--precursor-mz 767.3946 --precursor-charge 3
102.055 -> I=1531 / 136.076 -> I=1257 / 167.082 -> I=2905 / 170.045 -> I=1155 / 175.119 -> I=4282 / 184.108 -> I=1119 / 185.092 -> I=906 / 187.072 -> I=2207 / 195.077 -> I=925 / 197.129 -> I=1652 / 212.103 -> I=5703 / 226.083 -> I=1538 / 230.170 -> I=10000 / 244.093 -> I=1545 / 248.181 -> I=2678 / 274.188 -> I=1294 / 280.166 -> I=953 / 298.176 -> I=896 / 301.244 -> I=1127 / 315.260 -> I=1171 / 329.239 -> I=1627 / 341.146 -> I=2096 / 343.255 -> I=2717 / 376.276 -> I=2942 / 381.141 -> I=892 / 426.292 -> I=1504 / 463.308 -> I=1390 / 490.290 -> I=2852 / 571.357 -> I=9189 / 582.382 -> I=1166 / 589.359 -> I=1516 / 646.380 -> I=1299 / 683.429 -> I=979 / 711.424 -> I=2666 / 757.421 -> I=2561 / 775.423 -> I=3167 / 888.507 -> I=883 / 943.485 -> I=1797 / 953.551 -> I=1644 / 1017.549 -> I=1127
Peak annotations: 175.119 -> y1, 274.188 -> y2, 571.357 -> y5, 757.421 -> y7, 943.485 -> y9, 343.255 -> b1, 490.290 -> b2, 589.359 -> b3, 646.380 -> b4, 775.423 -> b5, 888.507 -> b6, 1017.549 -> b7, 426.292 -> b2-CH4SO, 582.382 -> b4-CH4SO, 711.424 -> b5-CH4SO, 953.551 -> b7-CH4SO, 315.260 -> a1, 226.083 -> int GEG-H2O, 244.093 -> int GEG, 280.166 -> int PSI-H2O, 298.176 -> int PSI, 341.146 -> int EPN, 102.055 -> E immonium, 230.170 -> intact tag
Assignment: (+229.16)-LM(+15.99)VGEIEPNEGEGEPSIVR
Confidence: almost certain
Runners-up: -
Mods: a TMT 6/10/11-plex tag on the N-terminus and oxidation on M2
Theoretical neutral mass: 2299.1569 Da
Error: +2.2 ppm
Intensity explained: 67%
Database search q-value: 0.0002
From protein: ABC transporter domain-containing protein (EMIHUDRAFT_437166, R1DEZ0)
Position in protein: 690-708
Taxon: Emiliania huxleyi

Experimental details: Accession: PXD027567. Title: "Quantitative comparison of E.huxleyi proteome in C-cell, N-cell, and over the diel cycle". The sample originates from Emiliania huxleyi. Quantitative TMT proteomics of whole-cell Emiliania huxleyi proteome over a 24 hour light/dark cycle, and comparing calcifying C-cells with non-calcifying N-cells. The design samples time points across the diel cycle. The digest was prepared with trypsin. Fragment spectra were generated by HCD and measured on Q Exactive HF.